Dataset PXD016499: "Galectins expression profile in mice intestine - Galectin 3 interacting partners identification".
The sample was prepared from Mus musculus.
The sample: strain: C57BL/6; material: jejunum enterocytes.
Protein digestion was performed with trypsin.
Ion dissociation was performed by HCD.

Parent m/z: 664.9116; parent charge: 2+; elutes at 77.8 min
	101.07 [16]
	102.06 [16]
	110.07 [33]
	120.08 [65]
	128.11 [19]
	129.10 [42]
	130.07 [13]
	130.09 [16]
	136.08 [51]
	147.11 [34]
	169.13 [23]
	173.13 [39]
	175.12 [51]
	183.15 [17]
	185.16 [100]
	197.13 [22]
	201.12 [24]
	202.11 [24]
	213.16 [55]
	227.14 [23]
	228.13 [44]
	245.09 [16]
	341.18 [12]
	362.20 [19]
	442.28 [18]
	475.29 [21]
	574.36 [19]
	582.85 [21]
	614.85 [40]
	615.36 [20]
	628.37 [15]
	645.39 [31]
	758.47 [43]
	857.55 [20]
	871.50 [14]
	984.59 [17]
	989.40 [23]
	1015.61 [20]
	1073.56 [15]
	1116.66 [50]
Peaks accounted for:
mz,ion
129.10,y1-H2O
130.09,y1-NH3
147.11,y1
185.16,a2
201.12,y2-NH3
213.16,b2
362.20,y4
475.29,y5
574.36,y6
628.37,y7-NH3
645.39,y7
857.55,y9
1015.61,y11
1116.66,y12
Sequences that fit:
* LVTGTVLAVLGSAK, probability 99%
Elemental formula: C60H109N15O18 | Intensity explained: 40% | Backbone bonds with an ion: 8 of 13 | Observed mass: 1327.809 Da